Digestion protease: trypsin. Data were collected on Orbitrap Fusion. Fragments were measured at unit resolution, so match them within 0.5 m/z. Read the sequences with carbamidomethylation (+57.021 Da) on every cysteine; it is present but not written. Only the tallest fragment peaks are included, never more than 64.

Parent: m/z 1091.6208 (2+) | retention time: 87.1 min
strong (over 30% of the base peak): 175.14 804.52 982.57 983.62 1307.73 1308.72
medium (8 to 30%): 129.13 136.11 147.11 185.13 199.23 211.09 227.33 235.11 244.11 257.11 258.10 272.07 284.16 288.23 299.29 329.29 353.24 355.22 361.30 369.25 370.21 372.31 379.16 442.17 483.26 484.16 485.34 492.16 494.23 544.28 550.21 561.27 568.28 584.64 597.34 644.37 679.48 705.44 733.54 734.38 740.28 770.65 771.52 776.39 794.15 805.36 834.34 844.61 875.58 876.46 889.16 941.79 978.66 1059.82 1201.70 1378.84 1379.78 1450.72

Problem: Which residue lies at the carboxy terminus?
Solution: It is arginine (R).

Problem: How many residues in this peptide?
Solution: The peptide is 21 residues long.

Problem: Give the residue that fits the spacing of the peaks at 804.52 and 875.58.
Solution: Delta = 71.06; match: alanine (A) (residue mass 71.04).

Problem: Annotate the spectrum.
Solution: {"175.14": "y1", "199.23": "a2", "227.33": "b2", "355.22": "b3", "483.26": "b4", "544.28": "y6", "705.44": "a6", "733.54": "b6", "734.38": "b6 13C", "770.65": "y8", "794.15": "y16^2+", "804.52": "b7", "805.36": "b7 13C", "875.58": "b8", "978.66": "y19^2+", "982.57": "y10", "983.62": "y10 13C", "1307.73": "y13", "1308.72": "y13 13C", "1378.84": "y14"}

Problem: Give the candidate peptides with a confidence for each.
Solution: LLQQLHAAPLDPDLLGAAVAR [99%]

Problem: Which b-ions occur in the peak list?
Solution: b2, b3, b4, b6, b7 and b8.

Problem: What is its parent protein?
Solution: Uncharacterized oxidoreductase MSMEG_1603/MSMEI_1564 (MSMEG_1603, A0QSU4), residues 109 to 129.

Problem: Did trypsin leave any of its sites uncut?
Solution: No missed cleavages.